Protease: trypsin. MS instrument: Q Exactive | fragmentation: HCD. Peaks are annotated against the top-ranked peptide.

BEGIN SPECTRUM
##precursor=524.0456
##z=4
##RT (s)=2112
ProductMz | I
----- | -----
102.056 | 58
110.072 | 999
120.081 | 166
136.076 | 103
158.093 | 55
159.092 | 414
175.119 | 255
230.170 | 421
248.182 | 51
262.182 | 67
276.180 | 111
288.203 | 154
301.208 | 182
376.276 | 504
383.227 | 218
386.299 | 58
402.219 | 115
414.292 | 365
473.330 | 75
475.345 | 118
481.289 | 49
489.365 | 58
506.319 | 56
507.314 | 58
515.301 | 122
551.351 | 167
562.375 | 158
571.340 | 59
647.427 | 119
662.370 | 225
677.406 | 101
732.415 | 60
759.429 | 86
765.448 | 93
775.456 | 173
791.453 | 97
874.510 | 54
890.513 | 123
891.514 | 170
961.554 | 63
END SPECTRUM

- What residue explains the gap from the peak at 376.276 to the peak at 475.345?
  Spacing 99.069 -> valine (V), residue mass 99.068.

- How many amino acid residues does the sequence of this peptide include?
  14 residues in total.

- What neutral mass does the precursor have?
  2092.153 Da, the result of (m/z minus 1.00728) times 4.

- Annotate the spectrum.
  376.276 [y1 +K(+229.16)] | 475.345 [y2 +V] | 562.375 [y3 +S] | 677.406 [y4 +D] | 791.453 [y5 +N] | 301.208 [b1 +(+229.16)-A] | 414.292 [b2 +L] | 551.351 [b3 +H] | 276.180 [b3++] | 765.448 [b5 +VD] | 383.227 [b5++] | 481.289 [b7-H2O++] | 386.299 [a2] | 110.072 [immonium H] | 159.092 [immonium W] | 230.170 [whole tag]

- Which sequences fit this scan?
  (+229.16)-ALHVDITHWNDSVK(+229.16) (99%)

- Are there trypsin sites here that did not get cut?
  No, none.

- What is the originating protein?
  Dihydropyrimidinase-related protein 3 (DPYSL3, Q14195), residues 136 to 149.